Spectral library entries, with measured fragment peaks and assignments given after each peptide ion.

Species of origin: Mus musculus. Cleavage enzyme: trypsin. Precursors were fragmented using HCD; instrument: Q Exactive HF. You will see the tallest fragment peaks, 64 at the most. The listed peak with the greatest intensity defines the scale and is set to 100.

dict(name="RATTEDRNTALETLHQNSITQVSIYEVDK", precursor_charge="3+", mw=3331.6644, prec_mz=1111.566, Mz=[122.910,123.503,123.540,123.551,123.577,123.588,123.614,129.103,147.113,204.087,262.140,277.877,277.959,278.041,278.078,278.126,301.914,301.949,361.209,490.250,559.283,653.316,674.311,679.837,730.359,786.897,787.407,794.739,827.421,850.425,850.759,853.437,855.434,888.131,897.654,919.459,948.481,976.479,991.503,1024.527,1024.852,1057.850,1062.850,1068.858,1069.531,1076.535,1096.896,1100.540,1105.567,1105.891,1107.273,1181.625,1191.100,1226.630,1240.624,1326.687,1327.182,1330.186,1340.680,1422.715,1486.735,1536.273,1537.745,1593.785], I=[5,25,45,7,43,7,21,5,19,6,19,5,12,12,6,6,10,5,18,13,12,24,31,24,5,17,19,14,11,10,23,20,24,10,5,14,6,6,36,5,18,13,27,5,12,16,17,5,40,100,11,9,12,11,25,5,10,14,14,23,18,16,9,13], ion=["","","","","","","","y1-H2O","y1","","y2","","","","","","","","y3","y4","b5","y5","b6","b12(2+)","b13(2+)","b14(2+)","","","","","","y7","b15(2+)","","","b16(2+)","","b17(2+)","","","","","","","","b19(2+)","","","precursor-H2O(3+)","precursor-NH3(3+)","","","b21(2+)","","b22(2+)","","","y23(2+)","b24(2+)","","b26(2+)","b27(2+)","","b28(2+)"])
Estimated confidence: 99%